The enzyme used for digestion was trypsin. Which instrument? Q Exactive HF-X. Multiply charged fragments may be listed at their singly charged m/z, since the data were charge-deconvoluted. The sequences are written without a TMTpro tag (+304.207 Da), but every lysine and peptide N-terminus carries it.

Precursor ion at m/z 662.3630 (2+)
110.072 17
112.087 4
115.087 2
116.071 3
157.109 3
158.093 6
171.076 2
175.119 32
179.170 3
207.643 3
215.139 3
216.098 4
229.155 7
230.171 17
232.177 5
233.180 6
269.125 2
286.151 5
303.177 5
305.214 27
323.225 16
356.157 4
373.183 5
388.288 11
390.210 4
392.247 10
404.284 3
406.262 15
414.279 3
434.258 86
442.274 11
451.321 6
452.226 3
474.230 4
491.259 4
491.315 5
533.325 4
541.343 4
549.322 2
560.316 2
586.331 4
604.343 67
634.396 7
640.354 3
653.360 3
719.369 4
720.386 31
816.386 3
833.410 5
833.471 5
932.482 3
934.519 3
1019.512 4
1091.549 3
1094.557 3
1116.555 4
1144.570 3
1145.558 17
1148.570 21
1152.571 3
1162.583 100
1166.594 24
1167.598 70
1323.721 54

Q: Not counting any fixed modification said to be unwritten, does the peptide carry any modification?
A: No, there is none to report.

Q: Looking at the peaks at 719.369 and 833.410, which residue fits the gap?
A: The gap comes to 114.041. The residue that fits is asparagine (N), residue mass 114.043.

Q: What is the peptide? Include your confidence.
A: {"SVNDLTSQR": "high"}

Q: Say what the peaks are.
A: 112.09 immonium R-NH3 | 157.11 y1-H2O | 158.09 y1-NH3 | 175.12 y1 | 286.15 y2-NH3 | 303.18 y2 | 305.21 cleaved tag | 373.18 y3-NH3 | 390.21 y3 | 392.25 b1 | 474.23 y4-NH3 | 491.26 y4 | 491.32 b2 | 586.33 y5-H2O | 604.34 y5 | 653.36 parent-H2O²⁺ | 719.37 y6 | 720.39 b4 | 816.39 y7-NH3 | 833.41 y7 | 833.47 b5 | 932.48 y8 | 934.52 b6 | 1323.72 parent

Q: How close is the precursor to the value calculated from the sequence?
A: The deviation from the calculated m/z of 662.3630 is 0.0 ppm.